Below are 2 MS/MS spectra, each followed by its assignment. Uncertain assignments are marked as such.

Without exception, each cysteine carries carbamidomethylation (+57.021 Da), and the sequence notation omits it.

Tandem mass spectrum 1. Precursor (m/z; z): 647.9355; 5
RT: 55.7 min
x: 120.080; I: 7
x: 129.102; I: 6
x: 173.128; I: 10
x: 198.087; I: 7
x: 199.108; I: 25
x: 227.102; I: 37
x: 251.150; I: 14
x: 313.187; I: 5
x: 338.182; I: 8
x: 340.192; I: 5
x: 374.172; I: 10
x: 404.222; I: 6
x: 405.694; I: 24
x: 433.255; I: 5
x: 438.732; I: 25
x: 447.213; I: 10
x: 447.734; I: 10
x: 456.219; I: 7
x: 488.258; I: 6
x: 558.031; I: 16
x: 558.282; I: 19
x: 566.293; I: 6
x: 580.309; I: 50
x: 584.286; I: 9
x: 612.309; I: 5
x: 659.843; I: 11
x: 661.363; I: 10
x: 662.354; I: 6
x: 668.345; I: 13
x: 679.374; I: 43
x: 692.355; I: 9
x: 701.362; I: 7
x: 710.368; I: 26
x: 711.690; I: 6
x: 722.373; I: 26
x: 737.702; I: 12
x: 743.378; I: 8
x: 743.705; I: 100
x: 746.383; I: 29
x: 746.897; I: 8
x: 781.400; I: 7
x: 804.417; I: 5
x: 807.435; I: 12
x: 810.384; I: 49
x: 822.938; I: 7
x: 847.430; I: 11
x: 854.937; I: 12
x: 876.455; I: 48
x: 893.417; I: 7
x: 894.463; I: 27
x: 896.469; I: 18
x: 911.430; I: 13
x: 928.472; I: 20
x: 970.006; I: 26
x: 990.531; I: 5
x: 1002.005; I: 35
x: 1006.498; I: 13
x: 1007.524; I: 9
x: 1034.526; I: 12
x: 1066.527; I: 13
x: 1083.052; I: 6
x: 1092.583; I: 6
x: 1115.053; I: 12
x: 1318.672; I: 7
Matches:
* IHSIEVQSLPEFFTN(+0.98)RIPSKTPEVYM(+15.99)R: 0.98
Calculated mass: 3234.6383 Da; Share of listed intensity explained: 81%; Taxon: Saccharomyces cerevisiae
Fragment annotation:
  584.286 y4
  810.384 y6
  405.694 y6²⁺
  911.430 y7
  456.219 y7²⁺
  612.309 y10²⁺
  746.897 y12²⁺
  804.417 y13²⁺
  854.937 y14²⁺
  928.472 y15²⁺
  1002.005 y16²⁺
  668.345 y16³⁺
  1066.527 y17²⁺
  1115.053 y18²⁺
  743.705 y18³⁺
  781.400 y19³⁺
  251.150 b2
  338.182 b3
  580.309 b5
  679.374 b6
  340.192 b6²⁺
  807.435 b7
  404.222 b7²⁺
  894.463 b8
  447.734 b8²⁺
  746.383 y6-CH4SO
  847.430 y7-CH4SO
  893.417 y7-H2O
  447.213 y7-H2O²⁺
  1318.672 y11-H2O
  659.843 y11-H2O²⁺
  822.938 y14-CH4SO²⁺
  896.469 y15-CH4SO²⁺
  970.006 y16-CH4SO²⁺
  1034.526 y17-CH4SO²⁺
  1083.052 y18-CH4SO²⁺
  433.255 b4-H2O
  661.363 b6-H2O
  876.455 b8-H2O
  438.732 b8-H2O²⁺
  990.531 b9-NH3
  199.108 int. TP
  227.102 int. PE
  313.187 int. PSK
  374.172 int. PEF
  120.080 imm(F)

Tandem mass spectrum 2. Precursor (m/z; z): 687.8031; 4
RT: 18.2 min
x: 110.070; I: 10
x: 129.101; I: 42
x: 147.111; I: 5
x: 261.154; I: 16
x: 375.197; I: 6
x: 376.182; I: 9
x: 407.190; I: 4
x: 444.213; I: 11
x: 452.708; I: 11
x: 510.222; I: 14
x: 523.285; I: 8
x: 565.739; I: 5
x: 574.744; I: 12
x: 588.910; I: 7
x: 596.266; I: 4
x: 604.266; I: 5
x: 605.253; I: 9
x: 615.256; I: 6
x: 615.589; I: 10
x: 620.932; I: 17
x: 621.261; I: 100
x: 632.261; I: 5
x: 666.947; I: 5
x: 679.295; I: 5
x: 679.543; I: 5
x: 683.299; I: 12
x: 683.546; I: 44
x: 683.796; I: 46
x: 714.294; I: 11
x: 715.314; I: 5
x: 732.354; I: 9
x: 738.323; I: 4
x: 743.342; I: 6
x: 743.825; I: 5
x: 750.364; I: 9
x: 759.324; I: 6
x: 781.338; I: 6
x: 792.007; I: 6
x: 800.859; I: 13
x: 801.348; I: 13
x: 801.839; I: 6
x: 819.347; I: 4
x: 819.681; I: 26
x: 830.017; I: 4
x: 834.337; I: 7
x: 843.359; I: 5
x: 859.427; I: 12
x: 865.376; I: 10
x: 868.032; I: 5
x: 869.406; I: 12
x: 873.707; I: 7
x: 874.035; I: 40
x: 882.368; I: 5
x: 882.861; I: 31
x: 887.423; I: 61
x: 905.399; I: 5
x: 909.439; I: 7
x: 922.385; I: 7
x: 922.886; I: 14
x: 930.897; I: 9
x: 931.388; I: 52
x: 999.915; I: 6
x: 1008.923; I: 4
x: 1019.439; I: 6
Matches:
* KYDEITHPPSTTDDENGDKNDN(+0.98)GGK: 0.55
* KYDEITHPPSTTDDEN(+0.98)GDKNDNGGK: 0.35
* KYDEITHPPSTTDDENGDKN(+0.98)DNGGK: 0.05
The fragments leave the site open.
Taxon: Saccharomyces cerevisiae
Fragment annotation under the best match:
  147.111 y1
  261.154 y3
  376.182 y4
  605.253 y6
  905.399 y9
  1019.439 y10
  510.222 y10²⁺
  574.744 y11²⁺
  632.261 y12²⁺
  834.337 y16²⁺
  882.861 y17²⁺
  588.910 y17³⁺
  931.388 y18²⁺
  621.261 y18³⁺
  999.915 y19²⁺
  666.947 y19³⁺
  738.323 y21³⁺
  781.338 y22³⁺
  819.681 y23³⁺
  874.035 y24³⁺
  407.190 b3
  750.364 b6
  887.423 b7
  444.213 b7²⁺
  743.342 b13²⁺
  800.859 b14²⁺
  865.376 b15²⁺
  715.314 b19³⁺
  830.017 b22³⁺
  868.032 b24³⁺
  129.101 y1-H2O
  565.739 y11-H2O²⁺
  732.354 b6-H2O
  869.406 b7-H2O
  859.427 a7
  683.299 precursor-H2O⁴⁺
  683.546 precursor-NH3⁴⁺
  110.070 imm(H)
  683.796 precursor-NH3⁴⁺+i

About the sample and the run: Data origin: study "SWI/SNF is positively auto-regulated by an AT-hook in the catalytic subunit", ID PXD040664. Derived from Saccharomyces cerevisiae. The study examines how the AT-hook in the catalytic subunit Snf2 regulates yeast SWI/SNF chromatin remodeling activity. Here, purified yeast SWI/SNF bound to nucleosomes was chemically crosslinked and analysed by crosslinking mass spectrometry to map contacts of the AT-hook with the SnAC and ATPase domains and with histones. Experimental condition: material: purified SWI/SNF complex bound to nucleosomes; treatment: BS3 crosslinking; dose: 115 uM BS3; time: 2 h crosslinking. Cleaved with trypsin. The instrument was LTQ Orbitrap Elite, and the fragmentation method was HCD.